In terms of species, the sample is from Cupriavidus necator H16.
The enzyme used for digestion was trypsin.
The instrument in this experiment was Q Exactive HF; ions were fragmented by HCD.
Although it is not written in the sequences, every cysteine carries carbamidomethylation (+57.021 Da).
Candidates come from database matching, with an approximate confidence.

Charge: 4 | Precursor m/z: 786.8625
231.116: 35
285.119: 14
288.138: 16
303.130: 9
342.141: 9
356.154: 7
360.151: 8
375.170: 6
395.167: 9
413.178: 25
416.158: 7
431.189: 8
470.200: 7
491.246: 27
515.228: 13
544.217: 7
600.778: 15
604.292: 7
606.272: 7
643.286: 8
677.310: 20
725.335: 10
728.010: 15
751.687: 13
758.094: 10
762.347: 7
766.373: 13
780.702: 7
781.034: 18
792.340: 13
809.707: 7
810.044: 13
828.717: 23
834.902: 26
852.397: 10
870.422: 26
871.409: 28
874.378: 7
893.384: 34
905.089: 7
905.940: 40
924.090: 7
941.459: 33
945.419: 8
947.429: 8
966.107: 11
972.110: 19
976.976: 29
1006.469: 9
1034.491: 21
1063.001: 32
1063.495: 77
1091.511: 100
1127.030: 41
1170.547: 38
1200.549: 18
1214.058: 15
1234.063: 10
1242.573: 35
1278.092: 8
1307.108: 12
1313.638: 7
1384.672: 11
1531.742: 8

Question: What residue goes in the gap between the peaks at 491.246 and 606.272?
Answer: A gap of 115.026 fits aspartate (D), residue mass 115.027.

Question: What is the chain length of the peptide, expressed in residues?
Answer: It contains 34 residues.

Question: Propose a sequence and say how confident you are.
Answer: VMGSGTGAGSSAGGDAAAAHFALHGLTDADSQEK (very strong, 99%)

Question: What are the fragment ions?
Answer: b2 231.116, b3 288.138, internal GSGT 303.130, b4 375.170, y4 491.246, b6-H2O 515.228, y11²⁺ 600.778, y17³⁺ 604.292, y5 606.272, b8-H2O 643.286, y6 677.310, y22³⁺ 728.010, y23³⁺ 751.687, y14²⁺ 766.373, y24³⁺ 780.702, y24³⁺ iso1 781.034, y7 792.340, y25³⁺ 809.707, y25³⁺ iso1 810.044, y26³⁺ 828.717, y15²⁺ 834.902, y27³⁺ 852.397, y16²⁺ 870.422, y28³⁺ 871.409, b11-H2O 874.378, y8 893.384, y29³⁺ 905.089, y17²⁺ 905.940, y30³⁺ 924.090, y18²⁺ 941.459, y32³⁺ 972.110, y19²⁺ 976.976, y9 1006.469, y20²⁺ 1034.491, y21²⁺ 1063.001, y10 1063.495, y22²⁺ 1091.511, y23²⁺ 1127.030, y24²⁺ 1170.547, y11 1200.549, y25²⁺ 1214.058, y26-NH3²⁺ 1234.063, y26²⁺ 1242.573, y27²⁺ 1278.092, y12 1313.638, y13 1384.672, y14 1531.742

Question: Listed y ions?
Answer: y4, y5, y6, y7, y8, y9, y10, y11, y12, y13, y14, y15, y16, y17, y18, y19, y20, y21, y22, y23, y24, y25, y26, y27, y28, y29, y30 and y32.

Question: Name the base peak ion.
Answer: The ion observed at m/z 1091.511 is y22²⁺. It represents the last 22 residues (GGDAAAAHFALHGLTDADSQEK), charge 2+.